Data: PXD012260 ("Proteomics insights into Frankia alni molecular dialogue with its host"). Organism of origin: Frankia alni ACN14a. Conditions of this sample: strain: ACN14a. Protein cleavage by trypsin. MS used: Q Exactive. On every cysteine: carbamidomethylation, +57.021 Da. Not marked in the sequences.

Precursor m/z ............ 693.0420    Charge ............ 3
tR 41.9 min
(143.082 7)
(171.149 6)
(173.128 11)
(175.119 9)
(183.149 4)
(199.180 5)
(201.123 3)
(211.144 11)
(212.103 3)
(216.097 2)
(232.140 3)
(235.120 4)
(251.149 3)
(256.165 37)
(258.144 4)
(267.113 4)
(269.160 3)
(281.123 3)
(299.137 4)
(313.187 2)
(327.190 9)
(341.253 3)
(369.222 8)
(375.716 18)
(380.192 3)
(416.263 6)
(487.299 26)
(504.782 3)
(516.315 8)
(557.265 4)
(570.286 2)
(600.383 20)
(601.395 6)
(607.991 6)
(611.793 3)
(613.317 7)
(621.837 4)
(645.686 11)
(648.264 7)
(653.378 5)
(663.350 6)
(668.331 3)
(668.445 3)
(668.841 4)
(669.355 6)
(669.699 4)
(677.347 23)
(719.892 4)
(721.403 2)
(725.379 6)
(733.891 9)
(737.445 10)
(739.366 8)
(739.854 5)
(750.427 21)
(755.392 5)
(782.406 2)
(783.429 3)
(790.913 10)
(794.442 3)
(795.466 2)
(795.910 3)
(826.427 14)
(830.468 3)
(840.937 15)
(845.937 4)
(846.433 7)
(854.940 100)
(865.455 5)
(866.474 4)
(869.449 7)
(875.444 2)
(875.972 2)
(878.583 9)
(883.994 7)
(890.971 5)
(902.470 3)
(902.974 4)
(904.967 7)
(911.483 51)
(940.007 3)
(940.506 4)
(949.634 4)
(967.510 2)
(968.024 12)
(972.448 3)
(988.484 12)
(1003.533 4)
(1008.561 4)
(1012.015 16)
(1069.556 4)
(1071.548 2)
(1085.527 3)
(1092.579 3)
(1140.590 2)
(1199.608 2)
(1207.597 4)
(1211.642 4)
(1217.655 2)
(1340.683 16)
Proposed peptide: AALLGAASREEAAEHLAALGR
Probability correct: 99%
Modified residues: none; Monoisotopic mass: 2076.1076 Da; Share of listed intensity explained: 54%; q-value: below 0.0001; Protein's organism: Frankia alni; Neutral mass: 2076.104 Da; Residues the ladder does not order: S8-E10, A18-L19
What each peak is:
854.940: y17²⁺
911.483: y18²⁺
256.165: b3
487.299: y5
600.383: y6
1340.683: b14
826.427: y16²⁺
968.024: y19²⁺
645.686: y19³⁺
790.913: y15²⁺
737.445: y7
175.119: y1
369.222: y7²⁺
739.366: b15²⁺
846.433: y17-NH3²⁺
143.082: b2
416.263: y4
607.991: y18³⁺
755.392: y14²⁺
940.506: b10
1003.533: y20²⁺
1211.642: b13
1069.556: b11
866.474: y8
1008.561: y10
845.937: y17-H2O²⁺
902.974: y18-NH3²⁺
380.192: int. EHL
232.140: y2
795.910: b16²⁺
902.470: y18-H2O²⁺
504.782: y10²⁺
251.149: int. HL
794.442: b9-NH3
782.406: y15-NH3²⁺
313.187: int. LGAA
1140.590: b12